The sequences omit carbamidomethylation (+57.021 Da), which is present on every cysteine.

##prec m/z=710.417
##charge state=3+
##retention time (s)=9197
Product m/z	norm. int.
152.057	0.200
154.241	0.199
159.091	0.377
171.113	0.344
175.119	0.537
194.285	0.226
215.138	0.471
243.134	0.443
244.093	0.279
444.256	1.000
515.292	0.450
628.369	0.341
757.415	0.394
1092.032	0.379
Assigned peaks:
175.12 → y1
444.26 → y4
515.29 → y5
757.42 → y7
171.11 → LG internal
215.14 → EL-CO internal
243.13 → EL internal
Peptide call: APVPLGVILAQLAEELAPTAR
How sure: 90%
Alternatives: none found
Elemental formula: C97H165N25O28
Intensity explained: 65%
Cleavages seen: 4 of 20
Precursor neutral mass: 2128.229 Da
Order not shown by the fragments: A1-E14, E15-L16, P18-A20

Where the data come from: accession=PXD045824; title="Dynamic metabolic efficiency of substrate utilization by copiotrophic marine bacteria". Species listed for the study: Alteromonas macleodii and Ruegeria pomeroyi DSS-3. Sample details: strain: DSS-3; material: cells; medium: acetate. Digested with trypsin. Note that the instrument was Orbitrap Fusion.